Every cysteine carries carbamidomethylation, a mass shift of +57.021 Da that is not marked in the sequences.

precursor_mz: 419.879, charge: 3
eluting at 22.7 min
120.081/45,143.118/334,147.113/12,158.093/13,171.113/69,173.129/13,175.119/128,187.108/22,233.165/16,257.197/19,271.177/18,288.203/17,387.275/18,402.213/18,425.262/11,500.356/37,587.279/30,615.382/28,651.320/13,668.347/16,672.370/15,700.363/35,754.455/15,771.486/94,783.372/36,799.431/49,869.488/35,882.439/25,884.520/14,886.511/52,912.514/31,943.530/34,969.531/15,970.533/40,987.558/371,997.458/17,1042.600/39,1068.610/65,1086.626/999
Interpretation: IFDVDQDHLR (probable)
Modifications: none
Elemental formula: C55H84N16O18
Calculated mass: 1256.6149 Da
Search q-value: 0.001
From protein: Hsp20/alpha crystallin superfamily protein (ACA1_209250, L8GZP5)
Organism: Acanthamoeba castellanii
Measured neutral mass: 1256.615 Da
Order not fixed by the main ion series: I1-F2, Q6-D7
Annotation:
175.12: y1
288.20: y2
425.26: y3
668.35: y5
783.37: y6
882.44: y7
997.46: y8
158.09: y1-NH3
271.18: y2-NH3
651.32: y5-NH3
233.17: a2
120.08: immonium F

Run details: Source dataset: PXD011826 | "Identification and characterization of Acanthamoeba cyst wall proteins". The sample originates from Acanthamoeba castellanii str. Neff. Proteomic identification of cyst wall proteins of Acanthamoeba castellanii from purified mature cyst walls. Biological replicates were digested in solution or in gel with trypsin or chymotrypsin and analysed by LC-MS/MS to identify lectin families. Sample details: strain: Neff; material: purified mature cyst walls. Proteins were digested with trypsin.